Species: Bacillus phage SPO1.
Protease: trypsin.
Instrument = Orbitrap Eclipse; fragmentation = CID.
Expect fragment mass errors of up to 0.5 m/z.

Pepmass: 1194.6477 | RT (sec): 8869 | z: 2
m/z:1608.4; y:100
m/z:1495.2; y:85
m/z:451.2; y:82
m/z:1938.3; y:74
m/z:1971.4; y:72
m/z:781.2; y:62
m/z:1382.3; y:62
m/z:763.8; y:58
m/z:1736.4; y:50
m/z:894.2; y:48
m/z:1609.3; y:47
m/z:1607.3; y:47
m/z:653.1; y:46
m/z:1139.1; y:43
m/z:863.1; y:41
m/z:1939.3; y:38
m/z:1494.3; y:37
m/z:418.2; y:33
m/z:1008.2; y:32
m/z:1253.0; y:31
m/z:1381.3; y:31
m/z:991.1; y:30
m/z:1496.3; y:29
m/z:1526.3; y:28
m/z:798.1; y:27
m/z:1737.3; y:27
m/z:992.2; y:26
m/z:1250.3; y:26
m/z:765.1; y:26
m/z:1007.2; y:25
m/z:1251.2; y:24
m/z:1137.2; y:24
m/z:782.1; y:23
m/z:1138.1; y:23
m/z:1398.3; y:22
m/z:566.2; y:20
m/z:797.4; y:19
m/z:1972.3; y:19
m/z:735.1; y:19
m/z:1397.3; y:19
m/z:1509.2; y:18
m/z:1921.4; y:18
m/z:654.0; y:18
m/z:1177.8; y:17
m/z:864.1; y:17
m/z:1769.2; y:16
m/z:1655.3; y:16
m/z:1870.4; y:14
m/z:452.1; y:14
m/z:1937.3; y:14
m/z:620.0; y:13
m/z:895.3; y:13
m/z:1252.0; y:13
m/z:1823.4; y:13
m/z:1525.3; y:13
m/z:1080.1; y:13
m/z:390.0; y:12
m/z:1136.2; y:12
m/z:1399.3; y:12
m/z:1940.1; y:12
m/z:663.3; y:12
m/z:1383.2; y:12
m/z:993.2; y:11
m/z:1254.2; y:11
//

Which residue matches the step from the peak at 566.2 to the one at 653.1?
Gap of 86.9 observed, consistent with residue mass 87.0 for serine (S).

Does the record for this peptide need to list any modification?
Yes, this peptide carries a TMTpro tag on the N-terminus and a TMTpro tag on K15.

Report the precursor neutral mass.
2387.281 Da, from (m/z − 1.00728) × 2.

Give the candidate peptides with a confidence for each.
[TMTpro]-ITTNEQFNELIQSDK[TMTpro], 0.99

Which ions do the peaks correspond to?
451.2	y1
566.2	y2
653.1	y3
781.2	y4
894.2	y5
763.8	y10 2+
418.2	b1
620.0	b3
863.1	b5
390.0	a1
452.1	y1 iso1
654.0	y3 iso1
782.1	y4 iso1
864.1	b5 iso1
895.3	y5 iso1

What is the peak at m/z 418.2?
What appears at m/z 418.2 is b1, namely the first residue (I), charge 1+.